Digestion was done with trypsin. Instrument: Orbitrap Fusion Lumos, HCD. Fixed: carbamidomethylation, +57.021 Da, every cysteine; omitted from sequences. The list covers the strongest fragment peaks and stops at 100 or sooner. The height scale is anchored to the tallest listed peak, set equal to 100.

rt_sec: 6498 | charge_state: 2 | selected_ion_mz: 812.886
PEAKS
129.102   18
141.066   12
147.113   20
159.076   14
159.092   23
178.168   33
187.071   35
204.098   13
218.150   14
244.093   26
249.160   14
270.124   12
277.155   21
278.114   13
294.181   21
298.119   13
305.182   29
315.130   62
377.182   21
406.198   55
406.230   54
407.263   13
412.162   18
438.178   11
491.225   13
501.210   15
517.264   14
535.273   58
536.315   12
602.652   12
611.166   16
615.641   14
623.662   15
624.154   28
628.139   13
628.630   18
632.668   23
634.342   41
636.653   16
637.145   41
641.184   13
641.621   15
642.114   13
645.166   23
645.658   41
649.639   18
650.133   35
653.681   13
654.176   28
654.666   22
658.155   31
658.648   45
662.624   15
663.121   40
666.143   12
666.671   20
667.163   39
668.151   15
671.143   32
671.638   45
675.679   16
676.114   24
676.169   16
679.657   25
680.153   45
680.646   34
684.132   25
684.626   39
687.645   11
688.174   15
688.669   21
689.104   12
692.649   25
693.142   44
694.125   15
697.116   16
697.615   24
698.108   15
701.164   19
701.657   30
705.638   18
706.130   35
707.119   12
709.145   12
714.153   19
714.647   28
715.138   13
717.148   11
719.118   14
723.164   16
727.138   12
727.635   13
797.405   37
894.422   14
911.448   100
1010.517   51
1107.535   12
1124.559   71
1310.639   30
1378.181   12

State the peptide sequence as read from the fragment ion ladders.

The precursor ion (m/z 812.886, charge 2+) has a neutral mass of 1623.757 Da.

The y series is read from the C-terminus and starts from water plus a proton (19.018):
y1 147.113: +128.095 = K
y2 218.150: +71.037 = A
y3 305.182: +87.032 = S
y4 406.230: +101.048 = T
y5 535.273: +129.043 = E
y6 634.342: +99.069 = V
y7 797.405: +163.063 = Y
y8 911.448: +114.043 = N
y9 1010.517: +99.069 = V
y10 1124.559: +114.042 = N
y11 1310.639: +186.080 = W
Last y -> MH+ (whole peptide): 314.13 = a mass that would fit Q + W

b ladder (N-terminus first), start = proton (1.007):
b(n) 187.071: +186.064 = a mass that would fit W, or A + D, or E + G
b(n) 315.130: +128.059 = Q
b(n) 501.210: +186.080 = W

Combined: <gap 186.064>QWNVNYVETSAK. These steps give only the mass of each gap.

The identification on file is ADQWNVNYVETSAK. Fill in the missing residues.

The gap of 186.064 is AD, calculated 186.064.
Calculated mass 1623.753 Da; observed 1623.757 Da.

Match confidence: secure
Explained peaks: y8 = 911.448, y10 = 1124.559, b3 = 315.130, y5 = 535.273, y4 = 406.230, y9 = 1010.517, y6 = 634.342, y7 = 797.405, b2 = 187.071, y11 = 1310.639, y3 = 305.182, immonium W = 159.092, int. VNY = 377.182, y1 = 147.113, y1-H2O = 129.102, b4 = 501.210, y2 = 218.150, y5-H2O = 517.264, a2 = 159.076, y8-NH3 = 894.422, int. NVNY = 491.225, y10-NH3 = 1107.535